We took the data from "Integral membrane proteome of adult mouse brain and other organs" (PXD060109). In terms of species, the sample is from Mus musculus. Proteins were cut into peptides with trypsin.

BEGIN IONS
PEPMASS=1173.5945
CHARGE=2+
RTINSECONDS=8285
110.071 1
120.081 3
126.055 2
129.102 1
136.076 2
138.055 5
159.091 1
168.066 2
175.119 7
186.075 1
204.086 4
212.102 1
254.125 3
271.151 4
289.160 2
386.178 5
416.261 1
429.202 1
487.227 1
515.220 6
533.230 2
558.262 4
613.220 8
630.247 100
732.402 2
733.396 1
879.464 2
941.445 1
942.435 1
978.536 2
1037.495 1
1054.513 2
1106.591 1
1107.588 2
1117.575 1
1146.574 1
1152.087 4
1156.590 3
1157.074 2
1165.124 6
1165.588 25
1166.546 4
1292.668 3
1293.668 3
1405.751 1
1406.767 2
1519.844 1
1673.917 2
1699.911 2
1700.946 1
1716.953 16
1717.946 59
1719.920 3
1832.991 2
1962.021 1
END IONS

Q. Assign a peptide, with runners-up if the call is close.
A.
1. NRDEDPTLLWQVFGSATGLAR: 99%

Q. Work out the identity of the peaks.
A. 120.081 = imm F, 159.091 = imm W, 175.119 = y1, 254.125 = b2-NH3, 271.151 = b2, 386.178 = b3, 416.261 = y4, 487.227 = a4, 515.220 = b4, 613.220 = b5-NH3, 630.247 = b5, 732.402 = y8, 879.464 = y9, 978.536 = y10, 1037.495 = b9-NH3, 1054.513 = b9, 1106.591 = y11, 1292.668 = y12, 1293.668 = y12 iso1, 1405.751 = y13, 1699.911 = y16-NH3, 1716.953 = y16

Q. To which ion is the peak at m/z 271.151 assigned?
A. m/z 271.151 is assigned as b2, that is, the first 2 residues (NR), charge 1+.

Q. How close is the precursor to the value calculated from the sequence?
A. Theory gives m/z 1173.5955; the error is then -0.8 ppm.

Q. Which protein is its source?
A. Voltage-dependent calcium channel subunit alpha-2/delta-1 (Cacna2d1, O08532), residues 196 to 216.

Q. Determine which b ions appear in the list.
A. b2, b3, b4, b5 and b9.